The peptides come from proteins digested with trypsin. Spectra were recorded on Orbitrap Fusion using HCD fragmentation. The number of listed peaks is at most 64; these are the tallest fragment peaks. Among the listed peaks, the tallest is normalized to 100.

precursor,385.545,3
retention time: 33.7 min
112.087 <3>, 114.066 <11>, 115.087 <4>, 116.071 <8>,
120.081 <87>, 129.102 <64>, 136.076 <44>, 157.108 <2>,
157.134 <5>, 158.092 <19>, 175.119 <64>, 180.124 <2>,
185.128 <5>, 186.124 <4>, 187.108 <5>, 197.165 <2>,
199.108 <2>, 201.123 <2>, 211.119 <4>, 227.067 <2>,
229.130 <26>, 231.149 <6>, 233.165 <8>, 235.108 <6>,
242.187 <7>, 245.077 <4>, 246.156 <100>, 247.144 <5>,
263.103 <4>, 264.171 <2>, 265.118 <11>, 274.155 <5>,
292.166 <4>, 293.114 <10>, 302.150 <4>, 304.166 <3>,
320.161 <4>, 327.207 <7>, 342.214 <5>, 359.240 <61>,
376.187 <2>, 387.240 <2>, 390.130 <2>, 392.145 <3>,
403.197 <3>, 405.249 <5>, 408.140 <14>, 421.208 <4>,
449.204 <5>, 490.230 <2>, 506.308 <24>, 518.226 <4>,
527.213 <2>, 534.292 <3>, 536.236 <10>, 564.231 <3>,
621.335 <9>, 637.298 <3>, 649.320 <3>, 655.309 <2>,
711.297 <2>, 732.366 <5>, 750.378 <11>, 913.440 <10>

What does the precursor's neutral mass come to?
1153.613 Da, i.e. (m/z − 1.00728) × 3.

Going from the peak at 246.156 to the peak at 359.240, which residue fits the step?
The residue matching the gap of 113.084 is leucine or isoleucine (L/I), residue mass 113.084.

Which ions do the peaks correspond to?
175.119 = y1 +R, 246.156 = y2 +A, 359.240 = y3 +I, 180.124 = y3++, 506.308 = y4 +F, 621.335 = y5 +D, 750.378 = y6 +E, 913.440 = y7 +Y, 242.187 = b2 +IK, 405.249 = b3 +Y, 534.292 = b4 +E, 649.320 = b5 +D, 157.108 = y1-H2O, 158.092 = y1-NH3, 229.130 = y2-NH3, 342.214 = y3-NH3, 732.366 = y6-H2O, 387.240 = b3-H2O, 157.134 = int. IA-CO, 185.128 = int. IA, 227.067 = int. ED-H2O, 235.108 = int. DF-CO, 245.077 = int. ED, 263.103 = int. DF, 264.171 = int. KY-CO, 265.118 = int. YE-CO, 292.166 = int. KY, 293.114 = int. YE, 376.187 = int. DFI, 390.130 = int. YED-H2O, 392.145 = int. EDF, 403.197 = int. KYE-H2O, 408.140 = int. YED, 421.208 = int. KYE, 536.236 = int. KYED, 112.087 = Imm-R-NH3, 120.081 = Imm-F, 136.076 = Imm-Y

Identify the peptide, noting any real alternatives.
IKYEDFIAR
ID confidence: almost certain